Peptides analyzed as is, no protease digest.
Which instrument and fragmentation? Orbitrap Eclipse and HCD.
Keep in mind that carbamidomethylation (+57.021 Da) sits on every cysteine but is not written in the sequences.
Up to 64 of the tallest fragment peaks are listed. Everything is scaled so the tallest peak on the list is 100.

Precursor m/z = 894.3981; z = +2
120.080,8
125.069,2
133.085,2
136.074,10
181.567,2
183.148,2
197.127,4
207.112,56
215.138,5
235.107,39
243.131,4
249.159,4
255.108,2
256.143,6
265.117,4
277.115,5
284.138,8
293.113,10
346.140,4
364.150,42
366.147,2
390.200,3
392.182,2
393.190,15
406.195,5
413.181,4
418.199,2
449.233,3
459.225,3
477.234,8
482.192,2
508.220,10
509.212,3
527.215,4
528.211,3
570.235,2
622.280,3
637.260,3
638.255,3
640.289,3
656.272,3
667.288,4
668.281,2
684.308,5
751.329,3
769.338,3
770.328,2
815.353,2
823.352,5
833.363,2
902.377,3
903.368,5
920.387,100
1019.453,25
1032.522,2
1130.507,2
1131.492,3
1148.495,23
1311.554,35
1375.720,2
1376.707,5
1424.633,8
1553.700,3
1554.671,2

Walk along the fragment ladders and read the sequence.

With m/z 894.3981 and charge 2+, the precursor has a neutral mass of 1786.782 Da.

Reading from the C-terminal end, the y series starts at water plus a proton (19.018):
y(n) 393.190: +374.172 = an unresolved gap
y(n) 508.220: +115.030 = D
y(n) 637.260: +129.040 = E
y(n) 823.352: +186.092 = W
y(n) 920.387: +97.035 = P
y(n) 1019.453: +99.066 = V
y(n) 1148.495: +129.042 = E
y(n) 1311.554: +163.059 = Y
y(n) 1424.633: +113.079 = L/I
Difference between MH+ and the last y ion: 363.16 = an unresolved gap

b ions read from the N-terminal end; the starting point is a proton (1.007):
b2 235.107: +234.100 = a gap consistent with A + Y, or F + S, or H + P
b3 364.150: +129.043 = E
b4 477.234: +113.084 = L/I
b5 640.289: +163.055 = Y
b6 769.338: +129.049 = E

Combined: (234.100 Da)ELYEVPWED(374.172 Da). These steps give only the mass of each gap. L stands for leucine or isoleucine, which have the same mass.

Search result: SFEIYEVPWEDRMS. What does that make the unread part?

Gap 234.100 -> SF (234.100)
Gap 374.172 -> RMS (374.174)
Total: 1786.787 Da calculated, 1786.782 Da from the precursor.

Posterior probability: 99%
Annotated peaks: 393.19 [y3], 508.22 [y4], 637.26 [y5], 823.35 [y6], 920.39 [y7], 1019.45 [y8], 1148.50 [y9], 1311.55 [y10], 1424.63 [y11], 1553.70 [y12], 235.11 [b2], 364.15 [b3], 477.23 [b4], 640.29 [b5], 769.34 [b6], 902.38 [y7-18], 903.37 [y7-17], 1130.51 [y9-18], 1131.49 [y9-17], 346.14 [b3-18], 459.23 [b4-18], 622.28 [b5-18], 751.33 [b6-18], 833.36 [b13-17^2], 207.11 [a2], 197.13 [VP internal], 215.14 [EI-28 internal], 243.13 [EI internal], 256.14 [PW-28 internal], 265.12 [YE-28 internal], 277.12 [FE internal], 284.14 [PW internal], 293.11 [YE internal], 390.20 [FEI internal], 392.18 [YEV internal], 406.20 [EIY internal], 413.18 [PWE internal], 528.21 [PWED internal], 684.31 [PWEDR internal], 815.35 [PWEDRM internal], 120.08 [F immonium], 136.07 [Y immonium]